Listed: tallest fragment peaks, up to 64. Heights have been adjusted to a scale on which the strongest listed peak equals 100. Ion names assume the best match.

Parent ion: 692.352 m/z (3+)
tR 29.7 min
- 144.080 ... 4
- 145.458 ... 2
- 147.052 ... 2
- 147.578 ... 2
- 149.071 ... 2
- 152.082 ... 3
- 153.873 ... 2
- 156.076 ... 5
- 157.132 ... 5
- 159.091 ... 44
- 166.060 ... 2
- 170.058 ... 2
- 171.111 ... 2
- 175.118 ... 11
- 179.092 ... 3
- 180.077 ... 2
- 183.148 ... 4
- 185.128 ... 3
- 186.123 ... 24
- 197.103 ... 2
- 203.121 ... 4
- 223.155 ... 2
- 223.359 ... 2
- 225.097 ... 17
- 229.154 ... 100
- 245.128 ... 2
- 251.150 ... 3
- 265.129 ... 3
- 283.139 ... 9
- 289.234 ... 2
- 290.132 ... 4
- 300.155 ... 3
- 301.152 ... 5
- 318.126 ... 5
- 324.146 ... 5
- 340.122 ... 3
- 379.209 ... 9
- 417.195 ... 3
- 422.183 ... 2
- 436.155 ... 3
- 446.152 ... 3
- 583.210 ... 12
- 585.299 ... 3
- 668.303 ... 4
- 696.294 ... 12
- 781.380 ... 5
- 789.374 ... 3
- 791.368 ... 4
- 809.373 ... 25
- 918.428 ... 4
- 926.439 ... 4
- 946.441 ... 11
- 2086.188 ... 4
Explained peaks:
- y2 +PL, 229.15
- b2 +HS, 225.10
- b3 +D, 340.12
- b5 +NE, 583.21
- b6 +L, 696.29
- b7 +L, 809.37
- b8 +H, 946.44
- b4-H2O, 436.16
- b7-H2O, 791.37
- a2, 197.10
- a7, 781.38
- int(AL-CO), 157.13
- int(VA), 171.11
- int(AL), 185.13
- int(GK), 186.12
- int(LH-CO), 223.16
- int(LH), 251.15
- int(WM-CO), 290.13
- int(ALD), 300.16
- int(DGK), 301.15
- int(WM), 318.13
- int(HW), 324.15
- int(WMV), 417.20
- int(SDNE), 446.15
- imm(W), 159.09
Proposed sequence: HSDNELLHWMVALDGKPL
Match confidence: 0.90
Next best: n/a
Mods: none; Chemical formula: C93H143N25O27S; Monoisotopic mass: 2074.0306 Da; Explained intensity: 76%; Bond coverage: 7 of 17; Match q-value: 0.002; Cleavage: one end was not made by the enzyme

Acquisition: Proteins were digested with trypsin. Fragmentation used: HCD.